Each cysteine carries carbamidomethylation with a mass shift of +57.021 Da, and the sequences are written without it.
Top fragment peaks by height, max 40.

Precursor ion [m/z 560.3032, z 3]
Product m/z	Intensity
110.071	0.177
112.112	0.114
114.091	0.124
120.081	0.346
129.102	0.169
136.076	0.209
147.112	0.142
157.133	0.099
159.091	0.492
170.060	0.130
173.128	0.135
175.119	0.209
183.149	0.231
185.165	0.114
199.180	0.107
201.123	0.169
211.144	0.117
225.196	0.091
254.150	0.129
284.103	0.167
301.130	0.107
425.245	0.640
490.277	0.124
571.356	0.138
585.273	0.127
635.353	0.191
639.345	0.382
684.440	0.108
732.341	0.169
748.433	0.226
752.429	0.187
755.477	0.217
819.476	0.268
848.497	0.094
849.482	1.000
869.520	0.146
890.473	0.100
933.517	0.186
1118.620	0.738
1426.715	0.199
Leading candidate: (+26.02)-ILQRPDVVFGHSER
Match confidence: less likely
Measured neutral mass: 1677.888 Da
Assigned peaks: 110.071 is H immonium; 112.112 is a1; 120.081 is F immonium; 175.119 is y1; 225.196 is a2; 585.273 is y5; 732.341 is y6; 848.497 is b7; 1426.715 is y12

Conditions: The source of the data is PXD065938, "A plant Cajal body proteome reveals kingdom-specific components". Sample: Nicotiana benthamiana. The sample: material: leaf nuclear fractions and isolated Cajal bodies; extract: fluorescence-activated sorted nuclei and particles, crosslink reversed; method: label-free, Orbitrap Exploris 480, top20 HCD; pooled peak list. Peptides were generated by digestion with trypsin. Fragment peaks have been charge-reduced to 1+ wherever their charge could be determined.